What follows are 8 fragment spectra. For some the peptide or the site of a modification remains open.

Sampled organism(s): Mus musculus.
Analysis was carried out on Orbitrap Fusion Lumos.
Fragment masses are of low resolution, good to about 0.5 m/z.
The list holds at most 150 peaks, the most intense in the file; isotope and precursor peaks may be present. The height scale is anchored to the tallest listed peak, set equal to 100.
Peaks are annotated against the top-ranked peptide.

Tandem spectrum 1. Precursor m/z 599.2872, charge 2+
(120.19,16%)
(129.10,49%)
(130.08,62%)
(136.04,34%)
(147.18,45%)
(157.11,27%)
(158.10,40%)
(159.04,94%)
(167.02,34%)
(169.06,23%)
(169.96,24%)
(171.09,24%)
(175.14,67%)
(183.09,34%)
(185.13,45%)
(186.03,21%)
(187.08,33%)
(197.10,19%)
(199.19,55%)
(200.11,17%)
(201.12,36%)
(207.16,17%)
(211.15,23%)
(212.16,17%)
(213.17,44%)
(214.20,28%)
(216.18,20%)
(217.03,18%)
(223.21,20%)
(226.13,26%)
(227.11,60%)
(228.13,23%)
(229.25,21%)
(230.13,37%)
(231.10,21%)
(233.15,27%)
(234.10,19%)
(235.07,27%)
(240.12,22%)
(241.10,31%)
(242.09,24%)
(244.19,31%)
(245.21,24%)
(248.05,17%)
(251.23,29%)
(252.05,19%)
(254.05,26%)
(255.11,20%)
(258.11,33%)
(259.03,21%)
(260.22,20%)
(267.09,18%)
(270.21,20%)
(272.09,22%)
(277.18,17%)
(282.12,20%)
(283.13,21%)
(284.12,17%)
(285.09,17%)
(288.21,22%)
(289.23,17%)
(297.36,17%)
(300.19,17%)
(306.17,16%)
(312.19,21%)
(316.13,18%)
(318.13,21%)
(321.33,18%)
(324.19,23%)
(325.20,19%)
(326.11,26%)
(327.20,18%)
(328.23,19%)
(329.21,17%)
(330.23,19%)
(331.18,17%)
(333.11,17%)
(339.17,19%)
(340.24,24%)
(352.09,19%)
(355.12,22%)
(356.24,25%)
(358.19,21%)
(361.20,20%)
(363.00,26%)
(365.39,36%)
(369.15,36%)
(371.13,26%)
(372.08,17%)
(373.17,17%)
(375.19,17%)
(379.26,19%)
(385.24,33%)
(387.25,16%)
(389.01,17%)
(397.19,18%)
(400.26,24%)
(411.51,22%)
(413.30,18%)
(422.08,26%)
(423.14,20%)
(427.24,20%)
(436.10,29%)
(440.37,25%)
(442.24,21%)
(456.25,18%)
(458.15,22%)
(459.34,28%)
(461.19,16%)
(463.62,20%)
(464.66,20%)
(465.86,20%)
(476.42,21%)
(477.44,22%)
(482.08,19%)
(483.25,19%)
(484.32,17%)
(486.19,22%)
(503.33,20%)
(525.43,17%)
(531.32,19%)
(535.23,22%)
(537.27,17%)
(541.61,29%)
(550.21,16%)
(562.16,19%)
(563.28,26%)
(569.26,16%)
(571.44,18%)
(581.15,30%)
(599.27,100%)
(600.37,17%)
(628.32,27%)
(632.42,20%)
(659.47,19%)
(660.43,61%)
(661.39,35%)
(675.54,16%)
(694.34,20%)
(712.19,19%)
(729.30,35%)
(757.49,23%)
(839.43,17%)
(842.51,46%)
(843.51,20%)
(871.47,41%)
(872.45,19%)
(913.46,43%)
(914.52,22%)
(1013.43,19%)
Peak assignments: 175.14: y1 +R, 288.21: y2 +L, 476.42: y4 +ST, 563.28: y5 +S, 660.43: y6 +P, 258.11: b2 +WA, 371.13: b3 +L, 729.30: y7-H3PO4, 365.39: y7-H3PO4++, 842.51: y8-H3PO4, 913.46: y9-H3PO4, 240.12: b2-H2O, 537.27: b5-H3PO4, 230.13: a2, 843.51: y8-H3PO4 M+1, 914.52: y9-H3PO4 M+1
Proposed peptide: WALS[Phospho]PSSTLR - 0.99
Precursor mass error: +0.6 ppm | Species: Mus musculus

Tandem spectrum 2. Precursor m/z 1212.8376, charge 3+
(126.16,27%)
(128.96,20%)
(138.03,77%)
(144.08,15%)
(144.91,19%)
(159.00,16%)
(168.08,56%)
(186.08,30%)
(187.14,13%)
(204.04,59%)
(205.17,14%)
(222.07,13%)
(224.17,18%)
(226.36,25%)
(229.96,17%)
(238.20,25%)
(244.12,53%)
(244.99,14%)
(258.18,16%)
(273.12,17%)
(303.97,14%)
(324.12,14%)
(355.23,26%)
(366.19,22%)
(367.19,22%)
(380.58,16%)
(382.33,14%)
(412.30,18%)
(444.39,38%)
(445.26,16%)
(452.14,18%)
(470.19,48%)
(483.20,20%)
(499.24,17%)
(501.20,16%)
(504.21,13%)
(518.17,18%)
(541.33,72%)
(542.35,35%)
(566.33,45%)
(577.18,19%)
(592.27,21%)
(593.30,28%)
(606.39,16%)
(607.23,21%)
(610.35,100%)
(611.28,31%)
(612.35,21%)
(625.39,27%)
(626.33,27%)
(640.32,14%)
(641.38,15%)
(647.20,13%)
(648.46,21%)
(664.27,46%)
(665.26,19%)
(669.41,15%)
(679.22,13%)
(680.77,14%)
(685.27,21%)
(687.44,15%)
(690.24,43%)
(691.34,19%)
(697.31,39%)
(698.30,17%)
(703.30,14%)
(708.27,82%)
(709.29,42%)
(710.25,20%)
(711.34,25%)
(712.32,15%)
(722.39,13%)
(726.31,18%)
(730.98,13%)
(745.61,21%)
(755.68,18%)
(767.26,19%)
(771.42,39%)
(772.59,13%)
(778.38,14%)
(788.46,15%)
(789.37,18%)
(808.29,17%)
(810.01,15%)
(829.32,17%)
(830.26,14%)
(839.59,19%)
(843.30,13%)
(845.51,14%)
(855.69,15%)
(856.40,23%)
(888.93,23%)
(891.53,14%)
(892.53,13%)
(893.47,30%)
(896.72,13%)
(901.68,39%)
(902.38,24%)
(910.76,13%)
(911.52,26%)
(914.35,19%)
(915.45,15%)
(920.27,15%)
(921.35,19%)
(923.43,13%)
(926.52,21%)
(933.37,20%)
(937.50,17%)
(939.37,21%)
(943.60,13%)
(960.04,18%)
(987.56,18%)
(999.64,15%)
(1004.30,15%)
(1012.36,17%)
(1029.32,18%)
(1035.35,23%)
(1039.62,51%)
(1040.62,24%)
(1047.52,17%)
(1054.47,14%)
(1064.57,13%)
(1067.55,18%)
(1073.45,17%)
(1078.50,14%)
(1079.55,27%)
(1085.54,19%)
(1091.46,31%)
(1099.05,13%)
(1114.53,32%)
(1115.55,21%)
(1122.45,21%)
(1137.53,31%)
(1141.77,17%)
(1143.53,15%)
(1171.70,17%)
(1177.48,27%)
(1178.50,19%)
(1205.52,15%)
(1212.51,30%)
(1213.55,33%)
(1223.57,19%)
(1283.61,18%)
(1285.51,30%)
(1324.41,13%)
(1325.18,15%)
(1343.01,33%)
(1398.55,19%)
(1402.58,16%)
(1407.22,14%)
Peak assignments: nothing assigned
Proposed peptide: none found

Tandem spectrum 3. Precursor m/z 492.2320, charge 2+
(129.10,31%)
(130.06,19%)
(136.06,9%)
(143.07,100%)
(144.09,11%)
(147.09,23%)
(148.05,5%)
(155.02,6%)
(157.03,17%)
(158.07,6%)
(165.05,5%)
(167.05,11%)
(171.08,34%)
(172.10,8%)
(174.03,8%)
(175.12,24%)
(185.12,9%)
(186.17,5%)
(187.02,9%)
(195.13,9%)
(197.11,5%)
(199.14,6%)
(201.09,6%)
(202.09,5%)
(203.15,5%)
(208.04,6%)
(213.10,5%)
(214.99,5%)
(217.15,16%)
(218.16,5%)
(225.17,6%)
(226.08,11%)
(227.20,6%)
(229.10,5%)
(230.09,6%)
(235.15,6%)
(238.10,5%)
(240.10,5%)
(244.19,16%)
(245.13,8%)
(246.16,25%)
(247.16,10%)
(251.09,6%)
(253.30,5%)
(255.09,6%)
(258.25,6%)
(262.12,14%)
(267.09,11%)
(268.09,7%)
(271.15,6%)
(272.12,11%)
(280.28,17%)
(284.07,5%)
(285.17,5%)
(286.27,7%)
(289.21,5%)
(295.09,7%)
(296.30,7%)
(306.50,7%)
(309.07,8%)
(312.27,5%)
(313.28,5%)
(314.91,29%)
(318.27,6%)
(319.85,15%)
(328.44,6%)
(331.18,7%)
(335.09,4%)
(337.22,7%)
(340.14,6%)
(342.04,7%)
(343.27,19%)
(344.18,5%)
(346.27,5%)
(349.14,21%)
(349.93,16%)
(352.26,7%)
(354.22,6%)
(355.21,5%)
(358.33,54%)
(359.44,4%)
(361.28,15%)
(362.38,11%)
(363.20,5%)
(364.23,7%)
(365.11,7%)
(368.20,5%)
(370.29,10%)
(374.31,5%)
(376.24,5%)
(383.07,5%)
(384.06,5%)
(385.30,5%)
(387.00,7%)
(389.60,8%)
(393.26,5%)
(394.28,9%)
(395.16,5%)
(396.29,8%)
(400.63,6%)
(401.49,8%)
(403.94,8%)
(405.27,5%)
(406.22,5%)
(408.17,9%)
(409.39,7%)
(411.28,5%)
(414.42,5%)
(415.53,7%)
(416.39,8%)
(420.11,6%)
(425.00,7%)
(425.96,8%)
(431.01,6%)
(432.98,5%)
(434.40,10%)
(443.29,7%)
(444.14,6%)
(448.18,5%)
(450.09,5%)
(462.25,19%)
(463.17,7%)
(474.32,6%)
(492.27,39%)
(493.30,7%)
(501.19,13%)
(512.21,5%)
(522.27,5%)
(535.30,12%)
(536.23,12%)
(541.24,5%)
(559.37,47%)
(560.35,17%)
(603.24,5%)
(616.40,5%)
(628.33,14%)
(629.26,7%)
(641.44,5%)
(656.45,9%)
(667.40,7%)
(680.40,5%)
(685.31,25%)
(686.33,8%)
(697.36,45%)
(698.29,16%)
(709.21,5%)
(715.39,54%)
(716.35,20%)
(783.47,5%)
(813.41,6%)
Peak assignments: 175.12: y1 +R, 262.12: y2 +S, 361.28: y3 +V, 462.25: y4 +T, 559.37: y5 +P, 280.28: y5++, 813.41: y7 +SS[Phospho], 171.08: b2 +AV, 522.27: b5 +SS[Phospho]P, 157.03: y1-H2O, 628.33: y6-H3PO4, 715.39: y7-H3PO4, 358.33: y7-H3PO4++, 240.10: b3-H2O, 143.07: a2, 463.17: y4 M+1, 560.35: y5 M+1, 629.26: y6-H3PO4 M+1, 716.35: y7-H3PO4 M+1
Proposed peptide: AVSS[Phospho]PTVSR - 0.98
Precursor mass error: +1.0 ppm | Species: Mus musculus

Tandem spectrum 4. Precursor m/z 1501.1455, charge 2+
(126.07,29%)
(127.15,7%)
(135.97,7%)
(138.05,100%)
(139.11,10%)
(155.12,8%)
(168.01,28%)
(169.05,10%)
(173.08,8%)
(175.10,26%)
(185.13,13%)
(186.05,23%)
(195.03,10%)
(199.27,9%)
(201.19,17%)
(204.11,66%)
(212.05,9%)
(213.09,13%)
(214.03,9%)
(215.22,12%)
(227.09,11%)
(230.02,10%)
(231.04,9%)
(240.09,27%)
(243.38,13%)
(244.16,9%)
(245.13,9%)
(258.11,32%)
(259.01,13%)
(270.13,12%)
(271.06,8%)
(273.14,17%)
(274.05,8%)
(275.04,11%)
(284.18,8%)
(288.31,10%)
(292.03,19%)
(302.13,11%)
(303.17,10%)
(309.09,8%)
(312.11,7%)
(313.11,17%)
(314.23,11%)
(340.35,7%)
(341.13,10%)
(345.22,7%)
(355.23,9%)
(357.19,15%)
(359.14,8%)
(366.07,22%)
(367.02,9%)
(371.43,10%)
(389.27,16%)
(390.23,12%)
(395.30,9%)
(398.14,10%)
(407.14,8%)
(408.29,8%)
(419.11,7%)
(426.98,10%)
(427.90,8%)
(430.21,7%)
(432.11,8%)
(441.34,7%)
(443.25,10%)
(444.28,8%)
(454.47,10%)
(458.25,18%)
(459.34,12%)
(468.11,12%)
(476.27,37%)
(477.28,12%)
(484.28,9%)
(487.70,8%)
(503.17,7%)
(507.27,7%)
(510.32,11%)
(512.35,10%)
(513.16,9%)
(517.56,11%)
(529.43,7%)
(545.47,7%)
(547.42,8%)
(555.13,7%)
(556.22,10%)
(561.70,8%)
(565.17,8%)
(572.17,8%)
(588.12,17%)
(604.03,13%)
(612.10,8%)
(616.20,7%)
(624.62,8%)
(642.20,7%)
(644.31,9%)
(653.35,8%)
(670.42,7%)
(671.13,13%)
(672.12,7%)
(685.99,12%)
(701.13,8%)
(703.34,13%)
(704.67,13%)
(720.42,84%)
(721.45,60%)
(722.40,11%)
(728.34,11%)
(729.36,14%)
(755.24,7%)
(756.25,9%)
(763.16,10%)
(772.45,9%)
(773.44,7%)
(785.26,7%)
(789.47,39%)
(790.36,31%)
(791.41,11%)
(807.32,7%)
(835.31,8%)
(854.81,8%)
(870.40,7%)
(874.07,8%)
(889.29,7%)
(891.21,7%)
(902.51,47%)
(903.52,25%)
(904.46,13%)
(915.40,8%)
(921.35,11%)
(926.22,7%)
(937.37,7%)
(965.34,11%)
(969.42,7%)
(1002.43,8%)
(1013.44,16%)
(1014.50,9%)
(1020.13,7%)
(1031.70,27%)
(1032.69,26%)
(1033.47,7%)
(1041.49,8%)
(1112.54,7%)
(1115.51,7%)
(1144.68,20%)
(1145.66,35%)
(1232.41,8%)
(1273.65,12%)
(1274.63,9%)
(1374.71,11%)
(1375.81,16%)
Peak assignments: nothing assigned
Proposed peptide: none found

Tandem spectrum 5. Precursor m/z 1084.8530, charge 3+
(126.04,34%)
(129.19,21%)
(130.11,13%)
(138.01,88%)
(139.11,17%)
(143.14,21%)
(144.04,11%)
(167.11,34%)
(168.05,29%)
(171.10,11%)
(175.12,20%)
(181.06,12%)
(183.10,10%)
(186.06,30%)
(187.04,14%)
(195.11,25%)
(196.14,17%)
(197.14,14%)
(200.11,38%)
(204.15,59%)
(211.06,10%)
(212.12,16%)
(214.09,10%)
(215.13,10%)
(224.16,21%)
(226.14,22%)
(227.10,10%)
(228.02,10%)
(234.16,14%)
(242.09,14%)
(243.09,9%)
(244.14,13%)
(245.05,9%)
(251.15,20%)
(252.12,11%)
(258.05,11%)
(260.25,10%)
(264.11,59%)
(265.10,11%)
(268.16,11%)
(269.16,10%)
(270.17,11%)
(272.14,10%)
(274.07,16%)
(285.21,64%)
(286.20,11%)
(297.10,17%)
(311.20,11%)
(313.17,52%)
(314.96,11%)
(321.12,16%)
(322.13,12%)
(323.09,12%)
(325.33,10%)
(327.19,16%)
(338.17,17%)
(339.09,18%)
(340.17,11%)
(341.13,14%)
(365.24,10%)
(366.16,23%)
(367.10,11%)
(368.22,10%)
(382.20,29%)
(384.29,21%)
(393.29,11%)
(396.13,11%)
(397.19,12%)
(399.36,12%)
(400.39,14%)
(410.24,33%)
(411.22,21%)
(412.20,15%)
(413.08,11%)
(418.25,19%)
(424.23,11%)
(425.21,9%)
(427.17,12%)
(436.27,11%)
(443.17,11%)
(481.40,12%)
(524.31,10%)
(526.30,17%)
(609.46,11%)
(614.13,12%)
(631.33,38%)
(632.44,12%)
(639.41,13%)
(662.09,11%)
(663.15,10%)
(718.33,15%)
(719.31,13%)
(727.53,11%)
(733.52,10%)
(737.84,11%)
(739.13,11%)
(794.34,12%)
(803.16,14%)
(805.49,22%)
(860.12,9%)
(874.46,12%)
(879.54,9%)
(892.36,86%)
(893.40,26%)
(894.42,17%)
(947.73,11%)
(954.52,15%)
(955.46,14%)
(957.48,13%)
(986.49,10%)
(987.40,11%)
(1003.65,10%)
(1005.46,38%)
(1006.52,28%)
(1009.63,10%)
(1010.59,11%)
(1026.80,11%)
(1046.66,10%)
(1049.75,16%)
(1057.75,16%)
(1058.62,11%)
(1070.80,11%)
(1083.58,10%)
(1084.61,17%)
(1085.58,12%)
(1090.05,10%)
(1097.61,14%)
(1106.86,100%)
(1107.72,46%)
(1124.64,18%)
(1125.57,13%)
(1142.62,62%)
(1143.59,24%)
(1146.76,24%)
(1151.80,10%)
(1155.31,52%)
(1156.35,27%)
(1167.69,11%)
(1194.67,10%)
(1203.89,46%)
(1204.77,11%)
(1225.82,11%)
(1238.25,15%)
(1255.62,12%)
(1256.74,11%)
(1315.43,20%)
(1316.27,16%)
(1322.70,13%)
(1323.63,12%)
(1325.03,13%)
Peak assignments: 175.12: y1 +R, 631.33: y6, 718.33: y7 +S, 892.36: y9 +SS, 1005.46: y10 +I, 1142.62: y11 +H, 1255.62: y12 +I, 1009.63: y18++, 1106.86: y20++ +PP, 1155.31: y21++ +P, 1203.89: y22++ +P, 143.14: b2 +AA, 200.11: b3 +G, 313.17: b4 +L, 526.30: b6 +VN, 1124.64: b21++, 214.09: y2-H2O, 215.13: y2-NH3, 285.21: a4, 632.44: y6 M+1, 893.40: y9 M+1, 1006.52: y10 M+1, 1143.59: y11 M+1, 1256.74: y12 M+1
Proposed peptide: AAGLVNPGS[Phospho]PPPPTQQNQYIHISSSPQSSGR - 0.95
Precursor mass error: +0.3 ppm | Species: Mus musculus

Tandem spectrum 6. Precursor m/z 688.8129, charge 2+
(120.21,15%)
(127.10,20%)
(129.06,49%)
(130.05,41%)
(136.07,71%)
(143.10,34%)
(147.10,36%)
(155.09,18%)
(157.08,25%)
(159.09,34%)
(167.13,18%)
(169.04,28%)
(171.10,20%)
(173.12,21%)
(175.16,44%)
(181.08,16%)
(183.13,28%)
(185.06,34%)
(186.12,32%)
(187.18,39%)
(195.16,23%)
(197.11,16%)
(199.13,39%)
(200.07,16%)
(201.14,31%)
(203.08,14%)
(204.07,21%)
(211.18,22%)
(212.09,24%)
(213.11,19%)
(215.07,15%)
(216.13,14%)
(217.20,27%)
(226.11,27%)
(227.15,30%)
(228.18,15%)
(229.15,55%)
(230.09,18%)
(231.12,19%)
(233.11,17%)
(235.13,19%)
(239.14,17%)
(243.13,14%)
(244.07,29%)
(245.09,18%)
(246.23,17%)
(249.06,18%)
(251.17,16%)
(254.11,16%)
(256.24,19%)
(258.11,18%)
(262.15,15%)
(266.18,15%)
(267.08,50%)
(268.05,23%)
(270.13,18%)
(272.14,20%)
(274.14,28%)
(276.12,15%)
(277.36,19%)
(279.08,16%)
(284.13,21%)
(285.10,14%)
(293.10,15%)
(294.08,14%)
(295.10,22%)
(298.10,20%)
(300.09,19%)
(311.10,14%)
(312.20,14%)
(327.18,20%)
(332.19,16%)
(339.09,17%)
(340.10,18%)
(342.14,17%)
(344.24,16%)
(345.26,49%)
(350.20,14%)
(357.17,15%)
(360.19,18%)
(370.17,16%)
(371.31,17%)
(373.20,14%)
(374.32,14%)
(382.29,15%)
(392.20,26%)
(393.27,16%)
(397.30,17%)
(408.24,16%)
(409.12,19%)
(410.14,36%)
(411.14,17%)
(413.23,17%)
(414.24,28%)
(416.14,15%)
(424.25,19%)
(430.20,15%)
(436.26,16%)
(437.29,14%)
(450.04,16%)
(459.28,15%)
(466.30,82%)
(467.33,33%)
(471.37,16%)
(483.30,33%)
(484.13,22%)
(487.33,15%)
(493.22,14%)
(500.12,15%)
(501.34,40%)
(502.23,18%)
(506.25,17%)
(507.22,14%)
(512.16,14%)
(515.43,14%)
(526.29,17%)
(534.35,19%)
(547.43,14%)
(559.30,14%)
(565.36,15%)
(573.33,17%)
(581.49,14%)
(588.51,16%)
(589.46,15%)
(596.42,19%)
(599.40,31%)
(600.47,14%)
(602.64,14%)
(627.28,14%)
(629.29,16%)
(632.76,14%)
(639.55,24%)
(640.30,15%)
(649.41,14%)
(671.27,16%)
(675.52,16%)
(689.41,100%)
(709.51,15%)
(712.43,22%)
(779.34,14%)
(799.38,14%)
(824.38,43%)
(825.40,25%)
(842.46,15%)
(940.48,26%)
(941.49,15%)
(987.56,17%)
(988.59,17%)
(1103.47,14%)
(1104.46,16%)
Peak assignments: 147.10: y1 +K, 345.26: y3 +PT, 512.16: y4 +S[Phospho], 599.40: y5 +S, 712.43: y6 +I, 825.40: y7 +I, 940.48: y8 +D, 1103.47: y9 +Y, 143.10: b2 +AA, 274.14: b3 +M, 129.06: y1-H2O, 414.24: y4-H3PO4, 501.34: y5-H3PO4, 842.46: y8-H3PO4, 136.07: Y immonium, 502.23: y5-H3PO4 M+1, 600.47: y5 M+1, 941.49: y8 M+1
Proposed peptide: AAMYDIISS[Phospho]PTK - 0.85; else AAMYDIIS[Phospho]SPTK - 0.10
Precursor mass error: +1.3 ppm | Species: Mus musculus

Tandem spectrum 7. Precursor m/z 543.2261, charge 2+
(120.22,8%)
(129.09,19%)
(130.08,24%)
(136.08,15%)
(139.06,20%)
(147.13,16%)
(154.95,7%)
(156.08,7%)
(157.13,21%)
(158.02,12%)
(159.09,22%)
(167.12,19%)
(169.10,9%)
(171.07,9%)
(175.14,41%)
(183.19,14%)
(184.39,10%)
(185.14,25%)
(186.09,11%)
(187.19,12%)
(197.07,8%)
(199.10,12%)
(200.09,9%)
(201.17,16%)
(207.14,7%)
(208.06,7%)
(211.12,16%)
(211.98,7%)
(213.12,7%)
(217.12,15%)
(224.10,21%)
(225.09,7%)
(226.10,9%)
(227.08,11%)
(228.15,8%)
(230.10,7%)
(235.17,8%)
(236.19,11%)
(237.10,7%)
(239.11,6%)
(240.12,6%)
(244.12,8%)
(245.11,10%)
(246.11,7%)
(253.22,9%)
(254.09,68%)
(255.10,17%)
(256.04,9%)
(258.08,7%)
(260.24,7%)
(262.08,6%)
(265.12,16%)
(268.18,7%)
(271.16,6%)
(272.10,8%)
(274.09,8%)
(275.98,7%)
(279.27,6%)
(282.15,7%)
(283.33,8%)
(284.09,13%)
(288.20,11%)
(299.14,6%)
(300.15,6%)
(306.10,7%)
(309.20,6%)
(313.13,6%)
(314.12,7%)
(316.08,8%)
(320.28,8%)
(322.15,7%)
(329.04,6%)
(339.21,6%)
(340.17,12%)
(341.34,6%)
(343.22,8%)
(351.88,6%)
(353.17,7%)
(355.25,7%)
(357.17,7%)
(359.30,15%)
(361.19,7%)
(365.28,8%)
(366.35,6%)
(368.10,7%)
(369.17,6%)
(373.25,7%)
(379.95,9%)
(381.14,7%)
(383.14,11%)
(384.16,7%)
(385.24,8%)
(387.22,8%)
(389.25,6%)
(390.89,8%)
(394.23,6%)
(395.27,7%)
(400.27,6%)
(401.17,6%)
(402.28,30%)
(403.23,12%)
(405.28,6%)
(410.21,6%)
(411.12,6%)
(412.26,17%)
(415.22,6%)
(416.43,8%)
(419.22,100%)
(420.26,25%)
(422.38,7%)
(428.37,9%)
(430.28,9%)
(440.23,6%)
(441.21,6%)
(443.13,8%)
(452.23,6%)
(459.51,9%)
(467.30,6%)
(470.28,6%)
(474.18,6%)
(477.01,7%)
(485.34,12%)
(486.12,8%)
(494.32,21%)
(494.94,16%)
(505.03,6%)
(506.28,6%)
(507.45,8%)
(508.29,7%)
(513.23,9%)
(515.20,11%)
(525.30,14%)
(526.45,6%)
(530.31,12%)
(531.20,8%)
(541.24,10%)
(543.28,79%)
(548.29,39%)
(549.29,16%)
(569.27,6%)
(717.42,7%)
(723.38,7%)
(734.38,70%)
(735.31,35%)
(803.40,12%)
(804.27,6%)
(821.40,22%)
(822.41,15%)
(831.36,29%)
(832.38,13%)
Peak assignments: 175.14: y1 +R, 322.15: y2 +F, 419.22: y3 +P, 548.29: y4 +E, 734.38: y5 +W, 821.40: y6 +S, 265.12: b2 +S[Phospho]P, 157.13: y1-H2O, 530.31: y4-H2O, 803.40: y6-H2O, 167.12: b2-H3PO4, 254.09: b3-H3PO4, 440.23: b4-H3PO4, 569.27: b5-H3PO4, 402.28: y6-H2O++ or y3-NH3, 494.32: precursor-H3PO4++, 120.22: F immonium, 159.09: W immonium, 420.26: y3 M+1, 549.29: y4 M+1, 735.31: y5 M+1, 804.27: y6-H2O M+1, 822.41: y6 M+1
Proposed peptide: S[Phospho]PSWEPFR - 0.98
Precursor mass error: -0.2 ppm | Species: Mus musculus

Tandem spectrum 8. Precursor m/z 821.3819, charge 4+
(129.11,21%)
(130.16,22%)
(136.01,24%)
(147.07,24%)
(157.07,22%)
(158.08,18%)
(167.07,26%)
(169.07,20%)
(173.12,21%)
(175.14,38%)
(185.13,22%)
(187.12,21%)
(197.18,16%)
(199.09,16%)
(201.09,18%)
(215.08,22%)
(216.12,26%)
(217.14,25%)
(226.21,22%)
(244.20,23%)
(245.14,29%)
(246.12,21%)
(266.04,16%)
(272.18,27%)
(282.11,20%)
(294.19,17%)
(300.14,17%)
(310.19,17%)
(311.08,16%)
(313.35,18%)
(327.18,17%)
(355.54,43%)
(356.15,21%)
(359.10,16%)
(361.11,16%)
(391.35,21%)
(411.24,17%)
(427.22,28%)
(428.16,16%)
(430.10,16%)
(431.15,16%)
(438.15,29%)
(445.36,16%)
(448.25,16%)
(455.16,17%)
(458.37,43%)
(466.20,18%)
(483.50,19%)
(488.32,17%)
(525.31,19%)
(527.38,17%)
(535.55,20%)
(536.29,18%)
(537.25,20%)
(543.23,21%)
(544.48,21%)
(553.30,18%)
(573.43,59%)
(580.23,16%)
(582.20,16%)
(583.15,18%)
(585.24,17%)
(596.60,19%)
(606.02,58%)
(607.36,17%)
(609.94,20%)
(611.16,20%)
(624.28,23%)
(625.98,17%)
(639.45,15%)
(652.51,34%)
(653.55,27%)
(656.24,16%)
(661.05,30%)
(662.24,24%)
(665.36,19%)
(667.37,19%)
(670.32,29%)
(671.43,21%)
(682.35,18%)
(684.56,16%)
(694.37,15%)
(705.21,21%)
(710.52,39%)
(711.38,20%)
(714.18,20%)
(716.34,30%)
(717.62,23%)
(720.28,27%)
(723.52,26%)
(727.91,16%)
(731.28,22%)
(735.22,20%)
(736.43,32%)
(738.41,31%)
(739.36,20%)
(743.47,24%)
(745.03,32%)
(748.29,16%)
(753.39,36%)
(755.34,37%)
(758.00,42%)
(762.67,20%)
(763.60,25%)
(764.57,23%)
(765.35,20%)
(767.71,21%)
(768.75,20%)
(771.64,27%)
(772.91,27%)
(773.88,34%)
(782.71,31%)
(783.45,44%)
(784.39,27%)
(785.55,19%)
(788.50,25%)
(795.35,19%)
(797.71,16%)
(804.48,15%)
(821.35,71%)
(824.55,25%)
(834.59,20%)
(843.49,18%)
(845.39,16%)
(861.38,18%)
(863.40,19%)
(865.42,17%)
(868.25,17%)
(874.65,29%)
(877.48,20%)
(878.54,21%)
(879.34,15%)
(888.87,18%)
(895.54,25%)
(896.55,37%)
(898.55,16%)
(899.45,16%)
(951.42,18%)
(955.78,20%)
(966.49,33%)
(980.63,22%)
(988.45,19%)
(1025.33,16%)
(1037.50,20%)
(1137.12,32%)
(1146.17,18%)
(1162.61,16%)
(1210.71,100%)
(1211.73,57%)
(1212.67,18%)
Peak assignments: 175.14: y1 +R, 458.37: y4 +VLA, 573.43: y5 +D, 710.52: y6 +H, 895.54: y8 +NA, 966.49: y9 +A, 1210.71: y11 +PF, 606.02: y11++, 738.41: y13++ +HQ, 824.55: y15++ +GD, 670.32: b6, 783.45: b7 +L, 896.55: b8 +L, 877.48: y8-H2O, 878.54: b8-H2O or y8-NH3, 784.39: b7 M+1, 1211.73: y11 M+1
Proposed peptide: LFGHSQLLQS[Phospho]DDDVGDHQPFANAHDVLAR - 0.95
Precursor mass error: +2.9 ppm | Species: Mus musculus